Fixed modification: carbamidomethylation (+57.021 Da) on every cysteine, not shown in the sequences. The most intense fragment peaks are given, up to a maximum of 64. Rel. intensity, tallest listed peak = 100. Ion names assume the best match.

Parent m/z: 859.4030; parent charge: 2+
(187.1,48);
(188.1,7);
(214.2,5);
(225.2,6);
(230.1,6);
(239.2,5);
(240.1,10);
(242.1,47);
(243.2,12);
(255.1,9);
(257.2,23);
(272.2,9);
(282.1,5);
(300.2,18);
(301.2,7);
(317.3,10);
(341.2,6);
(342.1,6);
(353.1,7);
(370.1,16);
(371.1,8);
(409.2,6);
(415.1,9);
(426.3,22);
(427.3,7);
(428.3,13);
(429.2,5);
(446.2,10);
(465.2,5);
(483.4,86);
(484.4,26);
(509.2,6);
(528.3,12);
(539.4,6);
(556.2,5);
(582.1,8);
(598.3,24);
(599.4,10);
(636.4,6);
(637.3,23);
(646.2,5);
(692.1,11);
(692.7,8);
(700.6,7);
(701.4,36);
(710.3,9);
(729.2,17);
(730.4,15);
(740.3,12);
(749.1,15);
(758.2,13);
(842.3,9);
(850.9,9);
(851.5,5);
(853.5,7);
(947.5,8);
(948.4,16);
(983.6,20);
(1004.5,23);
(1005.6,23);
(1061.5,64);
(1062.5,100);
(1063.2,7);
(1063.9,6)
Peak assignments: 187.1 b2 | 255.1 y2-NH3 | 272.2 y2 or a3 | 282.1 b3-H2O | 300.2 b3 | 409.2 y4-NH3 | 426.3 y4 | 427.3 y4 iso1 | 428.3 b4 | 429.2 b4 iso1 | 483.4 y5 | 484.4 y5 iso1 | 528.3 a5 | 539.4 b5-NH3 | 556.2 b5 | 598.3 y6 | 599.4 y6 iso1 | 947.5 y9 | 1004.5 y10 | 1061.5 y11
Plausible peptides: {"SVLQQTGGSMMDGPGPR": "high, 99%"}
PTMs: none
Calculated mass: 1716.7923 Da
Precursor error: -0.5 ppm
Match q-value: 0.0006
Taxon: Mus musculus
Termini: one end was not made by the enzyme
Residues whose order the peaks leave open: S1-V2, S9-M11, P14-R17

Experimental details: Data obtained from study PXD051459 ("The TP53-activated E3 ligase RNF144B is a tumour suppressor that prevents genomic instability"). Sample origin: Mus musculus. Conditions of this sample: material: oncogene-expressing (E1A, HRas G12V) mouse embryonic fibroblasts; genotype: control shRNA (Renilla); medium: DMEM with 10% FBS. The digestion used trypsin. Spectra were acquired by HCD fragmentation; the instrument was Orbitrap Eclipse. Fragment masses are of low resolution, good to about 0.5 m/z.